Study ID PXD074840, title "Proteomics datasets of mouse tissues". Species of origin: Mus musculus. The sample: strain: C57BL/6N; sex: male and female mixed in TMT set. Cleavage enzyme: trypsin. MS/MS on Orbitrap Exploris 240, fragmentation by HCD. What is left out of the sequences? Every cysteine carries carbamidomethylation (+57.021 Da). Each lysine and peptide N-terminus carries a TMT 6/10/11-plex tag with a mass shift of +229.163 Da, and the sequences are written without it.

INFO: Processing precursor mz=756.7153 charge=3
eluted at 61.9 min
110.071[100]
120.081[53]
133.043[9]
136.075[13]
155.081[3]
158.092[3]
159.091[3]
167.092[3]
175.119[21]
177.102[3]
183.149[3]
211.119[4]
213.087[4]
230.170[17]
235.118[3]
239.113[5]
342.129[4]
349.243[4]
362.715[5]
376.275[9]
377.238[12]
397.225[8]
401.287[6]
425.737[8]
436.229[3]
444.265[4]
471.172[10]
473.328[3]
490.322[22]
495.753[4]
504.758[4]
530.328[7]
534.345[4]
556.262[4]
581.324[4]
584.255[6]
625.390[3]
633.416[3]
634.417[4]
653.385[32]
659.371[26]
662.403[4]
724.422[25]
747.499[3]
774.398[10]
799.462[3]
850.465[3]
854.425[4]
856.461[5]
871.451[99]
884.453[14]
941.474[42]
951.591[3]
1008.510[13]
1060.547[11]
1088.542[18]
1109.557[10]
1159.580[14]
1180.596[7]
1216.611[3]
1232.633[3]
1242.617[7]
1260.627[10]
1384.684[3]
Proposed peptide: FLYACGFATHPDEELLR
Reliability: very high
Could also be: nothing close
Calculated monoisotopic mass: 2267.1248 Da
Precursor error: -0.3 ppm
Intensity explained: 88%
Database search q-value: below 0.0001
Protein match: Microsomal triglyceride transfer protein large subunit (Mttp, O08601)
Position in protein: 393-409
Taxon: Mus musculus
Observed mass: 2267.124 Da
Residues the ladder does not order: none
Fragment annotation: {"y1": 175.12, "y3": 401.29, "y4": 530.33, "y5": 659.37, "y6": 774.40, "y7": 871.45, "y7^2+": 436.23, "y8": 1008.51, "y8^2+": 504.76, "y9": 1109.56, "y10": 1180.60, "y12": 1384.68, "b1": 377.24, "b2": 490.32, "b3": 653.39, "b4": 724.42, "b5": 884.45, "b6": 941.47, "b7": 1088.54, "b8": 1159.58, "b9": 1260.63, "y1-17": 158.09, "y7-17": 854.43, "y8-18^2+": 495.75, "b9-18": 1242.62, "a1": 349.24, "a3": 625.39, "a5": 856.46, "a7": 1060.55, "a9": 1232.63, "internal TH-28": 211.12, "internal PD": 213.09, "internal HP": 235.12, "internal TH": 239.11, "internal PDE": 342.13, "internal PDEE": 471.17, "internal PDEEL": 584.26, "H immonium": 110.07, "F immonium": 120.08, "C(cam) immonium": 133.04, "Y immonium": 136.08, "tag ion": 230.17}